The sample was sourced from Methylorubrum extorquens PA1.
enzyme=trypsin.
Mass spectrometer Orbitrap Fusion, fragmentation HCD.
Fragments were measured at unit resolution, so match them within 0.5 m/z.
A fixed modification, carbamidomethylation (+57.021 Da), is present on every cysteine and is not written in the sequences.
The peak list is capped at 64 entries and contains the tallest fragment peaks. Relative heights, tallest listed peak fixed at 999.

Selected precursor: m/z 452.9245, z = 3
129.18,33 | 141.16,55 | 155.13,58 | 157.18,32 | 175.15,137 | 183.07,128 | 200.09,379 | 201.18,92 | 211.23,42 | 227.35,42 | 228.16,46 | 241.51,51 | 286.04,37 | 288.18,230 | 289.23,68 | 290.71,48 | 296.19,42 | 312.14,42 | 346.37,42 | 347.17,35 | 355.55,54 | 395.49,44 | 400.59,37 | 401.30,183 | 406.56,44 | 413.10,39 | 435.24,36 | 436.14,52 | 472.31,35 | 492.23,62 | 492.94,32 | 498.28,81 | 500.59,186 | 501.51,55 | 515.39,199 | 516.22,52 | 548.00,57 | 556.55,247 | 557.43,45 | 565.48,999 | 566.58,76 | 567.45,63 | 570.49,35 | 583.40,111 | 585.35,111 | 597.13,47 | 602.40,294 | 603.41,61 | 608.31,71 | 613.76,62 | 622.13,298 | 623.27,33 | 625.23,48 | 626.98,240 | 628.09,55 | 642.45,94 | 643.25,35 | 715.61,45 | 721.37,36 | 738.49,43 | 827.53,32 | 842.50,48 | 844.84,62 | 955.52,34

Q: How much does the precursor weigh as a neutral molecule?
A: The m/z less the proton mass (1.00728), all multiplied by 3, is 1355.752 Da.

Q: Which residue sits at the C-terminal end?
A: R, that is, arginine.

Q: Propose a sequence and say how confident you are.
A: NLEREISNLIR
Estimated confidence: high, 99%

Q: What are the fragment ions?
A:
ion	m/z
y1-H2O	157.18
y1	175.15
a2	200.09
b2	228.16
y2	288.18
y3	401.30
y4-NH3	498.28
y8++	500.59
y4	515.39
y4 M+1	516.22
y9-H2O++	556.55
y9++	565.48
y5-NH3	585.35
y5	602.40
y5 M+1	603.41
y10++	622.13
b5	642.45
b5 M+1	643.25
y6	715.61
b7	842.50

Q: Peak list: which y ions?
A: y1, y2, y3, y4, y5, y6, y8, y9 and y10.

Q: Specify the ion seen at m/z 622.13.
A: The ion observed at m/z 622.13 is y10++. It represents the last 10 residues (LEREISNLIR), charge 2+.

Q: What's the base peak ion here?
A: m/z 565.48 represents y9++, namely the last 9 residues (EREISNLIR), charge 2+.